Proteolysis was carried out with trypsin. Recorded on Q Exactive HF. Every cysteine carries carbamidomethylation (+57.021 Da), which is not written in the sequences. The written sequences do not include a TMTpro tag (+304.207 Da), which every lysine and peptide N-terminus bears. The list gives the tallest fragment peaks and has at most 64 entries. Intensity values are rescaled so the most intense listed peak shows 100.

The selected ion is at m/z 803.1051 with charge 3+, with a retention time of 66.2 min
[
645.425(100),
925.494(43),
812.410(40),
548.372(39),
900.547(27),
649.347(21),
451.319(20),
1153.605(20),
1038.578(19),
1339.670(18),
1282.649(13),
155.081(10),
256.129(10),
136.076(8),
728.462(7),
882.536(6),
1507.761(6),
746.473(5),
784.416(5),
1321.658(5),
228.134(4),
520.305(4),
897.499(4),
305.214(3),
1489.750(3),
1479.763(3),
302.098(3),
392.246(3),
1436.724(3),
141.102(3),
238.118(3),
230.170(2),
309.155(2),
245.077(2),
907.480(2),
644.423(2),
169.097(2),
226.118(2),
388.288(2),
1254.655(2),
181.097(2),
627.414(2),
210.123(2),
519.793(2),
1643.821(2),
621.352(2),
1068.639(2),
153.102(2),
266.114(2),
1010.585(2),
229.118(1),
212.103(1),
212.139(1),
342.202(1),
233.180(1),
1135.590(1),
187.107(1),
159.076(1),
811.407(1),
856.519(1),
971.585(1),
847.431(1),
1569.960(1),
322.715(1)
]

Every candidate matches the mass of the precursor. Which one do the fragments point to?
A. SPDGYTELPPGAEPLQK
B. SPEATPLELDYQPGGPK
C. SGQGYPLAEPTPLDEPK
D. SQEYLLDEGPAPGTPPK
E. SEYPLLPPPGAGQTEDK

SQEYLLDEGPAPGTPPK, option D. How many b and y ions does each candidate match? 3 for A, 3 for B, 3 for C, 18 for D and 2 for E.

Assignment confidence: 99%
Annotated peaks: y1 +K 451.32 | y2 +P 548.37 | y3 +P 645.43 | y4 +T 746.47 | y6 +PG 900.55 | y7 +A 971.59 | y8 +P 1068.64 | b1 +S 392.25 | b2 +Q 520.31 | b3 +E 649.35 | b4 +Y 812.41 | b5 +L 925.49 | b6 +L 1038.58 | b7 +D 1153.61 | b8 +E 1282.65 | b9 +G 1339.67 | b10 +P 1436.72 | b11 +A 1507.76 | y3-H2O 627.41 | y4-H2O 728.46 | y6-H2O 882.54 | b5-H2O 907.48 | b7-H2O 1135.59 | b9-H2O 1321.66 | b11-H2O 1489.75 | b13-H2O 1643.82 | a3 621.35 | a4 784.42 | a5 897.50 | a6 1010.59 | a8 1254.66 | a11 1479.76 | internal PA-CO 141.10 | internal GP 155.08 | internal GT 159.08 | internal PA 169.10 | internal GPA 226.12 | internal LD 229.12 | internal PGT-H2O 238.12 | internal DE 245.08 | internal PGT 256.13 | internal DEG 302.10 | internal LLD 342.20 | imm(Y) 136.08 | tag ion 305.21